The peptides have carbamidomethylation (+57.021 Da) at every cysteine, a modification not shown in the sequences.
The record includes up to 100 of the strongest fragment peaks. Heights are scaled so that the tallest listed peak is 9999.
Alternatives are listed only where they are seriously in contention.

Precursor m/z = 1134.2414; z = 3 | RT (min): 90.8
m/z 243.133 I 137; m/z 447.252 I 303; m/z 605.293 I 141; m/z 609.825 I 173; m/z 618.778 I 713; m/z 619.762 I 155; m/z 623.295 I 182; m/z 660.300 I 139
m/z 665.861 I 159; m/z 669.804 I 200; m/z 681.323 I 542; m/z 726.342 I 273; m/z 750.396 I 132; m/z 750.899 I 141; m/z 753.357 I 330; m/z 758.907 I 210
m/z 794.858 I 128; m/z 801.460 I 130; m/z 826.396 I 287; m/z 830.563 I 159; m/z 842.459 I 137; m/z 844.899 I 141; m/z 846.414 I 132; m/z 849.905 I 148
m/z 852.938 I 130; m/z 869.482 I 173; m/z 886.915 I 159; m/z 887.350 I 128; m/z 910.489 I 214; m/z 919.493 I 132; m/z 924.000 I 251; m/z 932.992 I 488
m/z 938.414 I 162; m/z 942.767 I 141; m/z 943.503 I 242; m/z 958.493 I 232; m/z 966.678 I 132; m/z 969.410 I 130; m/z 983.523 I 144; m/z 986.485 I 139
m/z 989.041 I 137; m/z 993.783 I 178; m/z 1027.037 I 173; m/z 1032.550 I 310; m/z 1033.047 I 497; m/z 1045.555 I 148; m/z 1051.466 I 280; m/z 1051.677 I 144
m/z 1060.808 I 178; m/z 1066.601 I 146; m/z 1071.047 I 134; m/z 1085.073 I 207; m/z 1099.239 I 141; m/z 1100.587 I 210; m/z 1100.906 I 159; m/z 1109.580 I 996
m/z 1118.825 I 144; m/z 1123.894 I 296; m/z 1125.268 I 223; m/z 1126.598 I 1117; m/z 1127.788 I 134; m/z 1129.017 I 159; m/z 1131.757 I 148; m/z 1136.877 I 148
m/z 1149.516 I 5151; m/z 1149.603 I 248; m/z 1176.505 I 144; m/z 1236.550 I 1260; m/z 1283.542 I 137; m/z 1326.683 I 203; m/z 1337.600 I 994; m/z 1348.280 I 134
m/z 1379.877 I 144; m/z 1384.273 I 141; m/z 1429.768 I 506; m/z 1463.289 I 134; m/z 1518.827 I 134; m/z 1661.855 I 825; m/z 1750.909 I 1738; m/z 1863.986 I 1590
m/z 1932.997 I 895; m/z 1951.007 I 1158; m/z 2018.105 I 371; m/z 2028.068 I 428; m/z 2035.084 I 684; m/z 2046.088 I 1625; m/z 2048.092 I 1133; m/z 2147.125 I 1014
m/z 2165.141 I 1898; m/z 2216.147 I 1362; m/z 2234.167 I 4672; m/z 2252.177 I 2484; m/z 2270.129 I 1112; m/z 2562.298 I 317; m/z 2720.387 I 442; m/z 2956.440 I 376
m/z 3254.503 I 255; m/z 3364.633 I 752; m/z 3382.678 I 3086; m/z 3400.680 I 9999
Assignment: LDSLERPFAVSITSYALSLTSPGGDAASM[Oxidation]AQTK, probability 90%
Molecular formula: C147H238N38O52S
Calculated mass: 3399.6868 Da
Mass error: +4.6 ppm
Matched intensity: 66%
Cleavages seen: 12 of 32
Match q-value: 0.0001
Source protein: Complement component 4 (LOC115163315, A0A673ZM44)
Position in protein: 1168-1200
Neutral mass: 3399.702 Da
Annotated peaks: 243.133 is int(LE); 447.252 is y4; 618.778 is y13²⁺; 660.300 is y14-H2O²⁺; 681.323 is y6; 750.396 is b14-NH3²⁺; 750.899 is b14-NH3²⁺ M+1; 758.907 is b14²⁺; 938.414 is y9; 958.493 is b8; 1032.550 is b19²⁺; 1033.047 is b19²⁺ M+1; 1126.598 is b21²⁺; 1149.516 is y12; 1236.550 is y13; 1337.600 is y14; 1429.768 is b13; 1661.855 is b15-H2O; 1750.909 is b16; 1863.986 is b17; 1932.997 is b18-H2O; 1951.007 is b18; 2046.088 is b19-H2O; 2147.125 is b20-H2O; 2165.141 is b20; 2234.167 is b21-H2O; 2252.177 is b21; 2720.387 is b27; 3400.680 is precursor

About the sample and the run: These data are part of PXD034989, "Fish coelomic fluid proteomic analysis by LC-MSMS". The proteins had been digested by trypsin. Instrument for these spectra: timsTOF Pro.